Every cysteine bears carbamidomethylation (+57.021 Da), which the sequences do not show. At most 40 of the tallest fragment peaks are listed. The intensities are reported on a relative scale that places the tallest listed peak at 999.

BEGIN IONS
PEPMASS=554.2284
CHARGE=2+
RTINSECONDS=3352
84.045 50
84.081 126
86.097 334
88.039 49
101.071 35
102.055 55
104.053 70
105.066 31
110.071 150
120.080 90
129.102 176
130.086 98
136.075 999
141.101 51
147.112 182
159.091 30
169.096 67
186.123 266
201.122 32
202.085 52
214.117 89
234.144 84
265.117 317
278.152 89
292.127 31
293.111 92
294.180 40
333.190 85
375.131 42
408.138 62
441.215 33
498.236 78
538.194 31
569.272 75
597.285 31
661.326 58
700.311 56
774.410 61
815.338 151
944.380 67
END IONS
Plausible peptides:
- YEDMAGYMK (prob. 0.99)
Modified residues: none | Calculated mass: 1106.4413 Da | Explained intensity: 64% | From protein: 14-3-3 domain-containing protein (ywhaq, A0A671YPV9) | Neutral mass: 1106.442 Da | Order taken from the database: none
Labelled peaks:
84.045 imm. E-H2O
84.081 imm. K-NH3
88.039 imm. D
102.055 imm. E
104.053 imm. M
129.102 y1-H2O
130.086 y1-NH3
136.075 imm. Y
147.112 y1
265.117 a2
278.152 y2
292.127 AGY internal
293.111 b2
375.131 DMAG internal
408.138 b3
441.215 y3
498.236 y4
569.272 y5
700.311 y6
815.338 y7
944.380 y8

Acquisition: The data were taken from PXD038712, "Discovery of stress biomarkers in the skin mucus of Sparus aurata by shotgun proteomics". This one is from Sparus aurata. The sample: material: skin mucus; treatment: hypoxia. Digestion of the proteins employed trypsin. What were the spectra measured on? Q Exactive.